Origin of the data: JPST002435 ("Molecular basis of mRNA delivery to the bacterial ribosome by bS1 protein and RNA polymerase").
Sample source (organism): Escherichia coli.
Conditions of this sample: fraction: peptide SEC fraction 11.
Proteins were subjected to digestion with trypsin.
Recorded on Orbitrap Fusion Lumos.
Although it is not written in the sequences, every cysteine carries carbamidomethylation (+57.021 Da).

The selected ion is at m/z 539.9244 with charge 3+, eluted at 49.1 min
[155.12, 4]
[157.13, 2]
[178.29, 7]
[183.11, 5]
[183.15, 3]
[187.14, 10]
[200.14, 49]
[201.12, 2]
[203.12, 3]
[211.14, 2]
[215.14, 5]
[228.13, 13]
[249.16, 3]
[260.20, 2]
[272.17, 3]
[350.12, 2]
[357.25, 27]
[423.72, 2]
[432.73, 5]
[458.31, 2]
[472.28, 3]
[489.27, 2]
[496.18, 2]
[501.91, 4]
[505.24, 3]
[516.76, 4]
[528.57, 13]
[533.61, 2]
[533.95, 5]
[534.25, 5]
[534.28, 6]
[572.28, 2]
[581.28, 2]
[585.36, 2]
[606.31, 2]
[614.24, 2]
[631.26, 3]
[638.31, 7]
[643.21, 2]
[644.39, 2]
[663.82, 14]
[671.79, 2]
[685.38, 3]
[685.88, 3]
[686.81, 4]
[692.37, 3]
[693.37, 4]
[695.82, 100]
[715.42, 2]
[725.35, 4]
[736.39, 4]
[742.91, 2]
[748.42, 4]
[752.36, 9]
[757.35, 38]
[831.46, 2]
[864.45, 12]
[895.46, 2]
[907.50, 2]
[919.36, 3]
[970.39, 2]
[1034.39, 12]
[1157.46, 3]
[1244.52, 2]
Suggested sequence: NIDNEHM(ox)YLDPIK - 0.99
Chemical formula: C70H108N18O24S; Monoisotopic mass: 1616.7505 Da; Error: +0.6 ppm; Share of listed intensity explained: 58%; Backbone bonds with an ion: 11 of 12; Protein: Inducible lysine decarboxylase (cadA, P0A9H4); Precursor neutral mass: 1616.751 Da
Fragment ions:
695.82,y11²⁺
200.14,a2
357.25,y3
663.82,y11-CH4SO²⁺
228.13,b2
752.36,y12²⁺
638.31,y10²⁺
534.25,precursor-NH3³⁺
516.76,y8²⁺
501.91,y12³⁺
748.42,y6
686.81,y11-H2O²⁺
472.28,y4
631.26,b10²⁺
183.15,internal PI-CO
572.28,y9-H2O²⁺
581.28,y9²⁺
606.31,y10-CH4SO²⁺
895.46,y7
211.14,internal PI
496.18,internal DNEH
585.36,y5
831.46,y7-CH4SO
260.20,y2